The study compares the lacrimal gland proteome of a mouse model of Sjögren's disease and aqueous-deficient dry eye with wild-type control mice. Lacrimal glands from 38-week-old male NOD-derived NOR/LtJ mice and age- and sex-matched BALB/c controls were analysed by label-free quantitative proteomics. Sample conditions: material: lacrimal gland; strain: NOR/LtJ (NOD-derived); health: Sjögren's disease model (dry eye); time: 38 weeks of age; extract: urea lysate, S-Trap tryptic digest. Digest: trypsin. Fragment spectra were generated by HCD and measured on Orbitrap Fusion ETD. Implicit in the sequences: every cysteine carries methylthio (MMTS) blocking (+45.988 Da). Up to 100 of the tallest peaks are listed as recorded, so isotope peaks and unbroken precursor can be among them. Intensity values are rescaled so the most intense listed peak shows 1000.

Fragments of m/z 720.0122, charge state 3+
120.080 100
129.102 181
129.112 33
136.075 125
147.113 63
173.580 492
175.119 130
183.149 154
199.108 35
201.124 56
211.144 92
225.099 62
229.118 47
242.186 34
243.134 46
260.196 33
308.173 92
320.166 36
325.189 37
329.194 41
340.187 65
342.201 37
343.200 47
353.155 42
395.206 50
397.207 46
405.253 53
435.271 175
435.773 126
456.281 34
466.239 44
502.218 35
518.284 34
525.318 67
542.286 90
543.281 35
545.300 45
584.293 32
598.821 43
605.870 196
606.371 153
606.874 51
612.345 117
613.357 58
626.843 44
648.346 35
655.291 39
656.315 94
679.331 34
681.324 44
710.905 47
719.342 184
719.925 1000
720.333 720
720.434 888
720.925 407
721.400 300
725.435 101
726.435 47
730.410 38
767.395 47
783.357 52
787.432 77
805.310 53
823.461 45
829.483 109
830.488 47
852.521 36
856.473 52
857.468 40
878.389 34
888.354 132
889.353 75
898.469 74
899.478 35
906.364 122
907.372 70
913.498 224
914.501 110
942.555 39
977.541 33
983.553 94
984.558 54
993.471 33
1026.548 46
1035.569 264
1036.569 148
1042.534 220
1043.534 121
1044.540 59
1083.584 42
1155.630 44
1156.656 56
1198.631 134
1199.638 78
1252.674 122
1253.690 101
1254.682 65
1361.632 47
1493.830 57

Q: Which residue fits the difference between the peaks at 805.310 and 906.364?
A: Gap: 101.054 | Match: threonine (T) | Residue mass: 101.048

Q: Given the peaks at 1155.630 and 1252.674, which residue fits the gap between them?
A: The spacing of 97.044 matches proline (P), whose residue mass is 97.053.

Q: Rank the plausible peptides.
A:
- VAHSFNCTPIEGMLSHQLK - almost certain

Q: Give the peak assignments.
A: imm. F (120.08), y1-H2O (129.10), y1 (147.11), y2-H2O (242.19), y2 (260.20), b3 (308.17), int PIE (340.19), b4 (395.21), int PIEG (397.21), int LSHQ (466.24), b9 2+ (502.22), y4 (525.32), y5 (612.35), y11 2+ (626.84), b6 (656.32), y6 (725.44), y6 M+1 (726.44), b7 (805.31), y7 (856.47), b8-H2O (888.35), b8-H2O M+1 (889.35), b8 (906.36), b8 M+1 (907.37), y8 (913.50), y8 M+1 (914.50), y9 (1042.53), y9 M+1 (1043.53), y9 M+2 (1044.54), y10 (1155.63), y11 (1252.67)

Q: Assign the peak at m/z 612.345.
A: m/z 612.345 = y5; the last 5 residues (SHQLK), charge 1+.

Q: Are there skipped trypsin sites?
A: Zero missed sites.

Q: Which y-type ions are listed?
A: y1, y2, y4, y5, y6, y7, y8, y9, y10 and y11.

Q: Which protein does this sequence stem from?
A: Proliferation-associated protein 2G4 (Pa2g4, P50580), residues 173 to 191.